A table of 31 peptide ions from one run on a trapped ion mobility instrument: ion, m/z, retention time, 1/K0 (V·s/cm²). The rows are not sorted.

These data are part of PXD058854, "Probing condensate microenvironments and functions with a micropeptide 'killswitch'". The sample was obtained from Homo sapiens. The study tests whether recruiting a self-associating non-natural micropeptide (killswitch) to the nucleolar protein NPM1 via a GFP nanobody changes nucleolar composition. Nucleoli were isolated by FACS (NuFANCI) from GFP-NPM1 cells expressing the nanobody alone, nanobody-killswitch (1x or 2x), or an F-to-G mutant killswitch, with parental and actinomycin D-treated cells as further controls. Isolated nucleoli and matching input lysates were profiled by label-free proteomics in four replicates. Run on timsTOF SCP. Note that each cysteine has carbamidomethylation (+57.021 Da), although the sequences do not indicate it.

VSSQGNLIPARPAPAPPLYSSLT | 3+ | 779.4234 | 44.6 min | 0.937
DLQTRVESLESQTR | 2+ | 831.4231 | 30.7 min | 1.085
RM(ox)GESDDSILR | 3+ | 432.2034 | 16.5 min | 0.737
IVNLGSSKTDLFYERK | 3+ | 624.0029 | 31.1 min | 0.907
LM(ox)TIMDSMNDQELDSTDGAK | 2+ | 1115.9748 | 37.1 min | 1.231
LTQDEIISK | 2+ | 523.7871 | 20.7 min | 0.839
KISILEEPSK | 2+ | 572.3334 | 24.3 min | 0.906
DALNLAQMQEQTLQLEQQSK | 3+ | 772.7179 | 45.4 min | 0.998
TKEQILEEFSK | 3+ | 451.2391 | 29.6 min | 0.765
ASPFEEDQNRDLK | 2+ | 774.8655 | 19.5 min | 1.043
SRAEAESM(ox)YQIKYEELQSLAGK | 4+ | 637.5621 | 34.9 min | 0.890
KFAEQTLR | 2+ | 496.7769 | 14.8 min | 0.824
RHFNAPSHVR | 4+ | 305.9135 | 11.2 min | 0.656
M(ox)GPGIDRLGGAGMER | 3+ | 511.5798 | 23.8 min | 0.773
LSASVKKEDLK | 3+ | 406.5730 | 13.3 min | 0.736
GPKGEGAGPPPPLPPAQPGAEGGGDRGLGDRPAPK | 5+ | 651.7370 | 24.5 min | 0.941
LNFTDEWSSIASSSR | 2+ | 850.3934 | 44.5 min | 1.065
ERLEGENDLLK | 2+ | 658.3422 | 23.6 min | 0.942
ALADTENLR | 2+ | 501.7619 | 19.1 min | 0.831
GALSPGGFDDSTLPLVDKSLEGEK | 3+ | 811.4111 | 59.9 min | 1.026
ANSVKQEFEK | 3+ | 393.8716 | 13.3 min | 0.712
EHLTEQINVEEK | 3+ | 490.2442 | 21.0 min | 0.783
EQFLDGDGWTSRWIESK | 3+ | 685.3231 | 44.1 min | 0.897
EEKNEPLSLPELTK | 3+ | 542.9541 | 36.2 min | 0.799
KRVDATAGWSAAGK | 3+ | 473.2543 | 15.2 min | 0.756
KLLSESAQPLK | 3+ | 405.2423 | 20.9 min | 0.737
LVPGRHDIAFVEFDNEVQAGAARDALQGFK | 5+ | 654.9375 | 45.6 min | 0.952
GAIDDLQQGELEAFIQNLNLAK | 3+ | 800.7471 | 62.2 min | 1.017
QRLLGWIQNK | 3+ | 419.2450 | 33.2 min | 0.733
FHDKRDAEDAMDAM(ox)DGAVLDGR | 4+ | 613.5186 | 33.3 min | 0.887
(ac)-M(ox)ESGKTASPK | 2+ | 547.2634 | 16.1 min | 0.889